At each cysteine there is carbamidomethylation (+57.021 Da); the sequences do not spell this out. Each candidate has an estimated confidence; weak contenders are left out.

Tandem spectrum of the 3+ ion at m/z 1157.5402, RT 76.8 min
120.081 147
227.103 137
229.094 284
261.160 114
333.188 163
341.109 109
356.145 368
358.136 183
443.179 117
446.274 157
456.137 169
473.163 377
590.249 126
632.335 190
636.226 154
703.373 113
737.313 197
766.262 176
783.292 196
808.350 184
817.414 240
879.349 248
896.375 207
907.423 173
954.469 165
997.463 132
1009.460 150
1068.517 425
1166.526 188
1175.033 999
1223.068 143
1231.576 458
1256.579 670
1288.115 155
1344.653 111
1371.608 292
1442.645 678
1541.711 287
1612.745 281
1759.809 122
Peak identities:
mz,ion
1175.033,y23++
1442.645,y15
1256.579,y13
1231.576,y24++
1068.517,y11
473.163,b4
356.145,int(PEE)
1371.608,y14
1541.711,y16
229.094,b2
1612.745,y17
879.349,b7-NH3
817.414,y8
896.375,b7
737.313,int(PEESFF)
783.292,b6
632.335,y6
1166.526,y23-NH3++
358.136,b3
766.262,b6-NH3
456.137,b4-NH3
954.469,y9
333.188,y3
446.274,y4
1288.115,y25++
636.226,b5
1009.460,b8
120.081,immonium F
1223.068,y24-NH3++
227.103,int(PE)
997.463,y20++
590.249,int(PEESF)
1759.809,y18
443.179,int(PEES)
261.160,int(FL)
703.373,y7
1344.653,y26++
341.109,b3-NH3
Best hit: NNEDYFLILPEESFFAVADGMGGHNAGEIASR
Assignment confidence: 0.99
Explained intensity: 96%
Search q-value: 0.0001
Source protein: Stp1/IreP family PP2C-type Ser/Thr phosphatase (GQ588_05450, A0A857DI14)
Residues: 15-46
Measured neutral mass: 3469.599 Da

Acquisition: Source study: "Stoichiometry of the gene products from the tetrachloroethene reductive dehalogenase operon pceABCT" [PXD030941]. Organism of origin: Dehalobacter restrictus. Sonication lysis, ultracentrifugation into soluble and membrane fractions, RapiGest, reduction/alkylation, Trypsin/LysC digestion, C18 stage tip; nanoLC C18 150 min gradient on Orbitrap Exploris 480, DDA top10 HCD. Protease for the digest: trypsin. Mass spectrometer Orbitrap Exploris 480, fragmentation HCD.